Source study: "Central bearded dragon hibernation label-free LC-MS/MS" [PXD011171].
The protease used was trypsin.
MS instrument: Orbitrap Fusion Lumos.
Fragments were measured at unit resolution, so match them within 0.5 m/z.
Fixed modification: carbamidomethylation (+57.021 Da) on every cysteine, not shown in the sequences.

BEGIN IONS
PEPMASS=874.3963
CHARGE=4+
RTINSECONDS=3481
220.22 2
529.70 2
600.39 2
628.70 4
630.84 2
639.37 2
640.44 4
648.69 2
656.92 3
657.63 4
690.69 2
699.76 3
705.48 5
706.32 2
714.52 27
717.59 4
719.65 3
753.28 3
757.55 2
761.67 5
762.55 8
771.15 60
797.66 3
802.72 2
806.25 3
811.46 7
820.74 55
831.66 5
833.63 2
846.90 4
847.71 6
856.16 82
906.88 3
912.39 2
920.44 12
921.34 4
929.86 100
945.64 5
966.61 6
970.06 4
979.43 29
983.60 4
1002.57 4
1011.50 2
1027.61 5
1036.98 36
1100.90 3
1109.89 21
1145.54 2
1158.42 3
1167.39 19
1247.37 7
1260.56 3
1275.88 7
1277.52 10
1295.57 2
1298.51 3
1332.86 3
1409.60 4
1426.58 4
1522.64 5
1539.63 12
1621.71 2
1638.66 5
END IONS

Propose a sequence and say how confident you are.
#1 IKASEGMNNGCDFDVFAVINNNTPEEHRCR | almost certain

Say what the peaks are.
639.37 (b12++), 656.92 (y10++), 757.55 (y5), 945.64 (b9), 1002.57 (b10), 1109.89 (y18++), 1145.54 (b11-NH3), 1167.39 (y19++), 1260.56 (b12-NH3), 1277.52 (b12), 1295.57 (y10-NH3), 1332.86 (y22++), 1409.60 (y11-NH3), 1426.58 (y11), 1539.63 (y12 or b14)

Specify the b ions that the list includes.
b9, b10 and b12.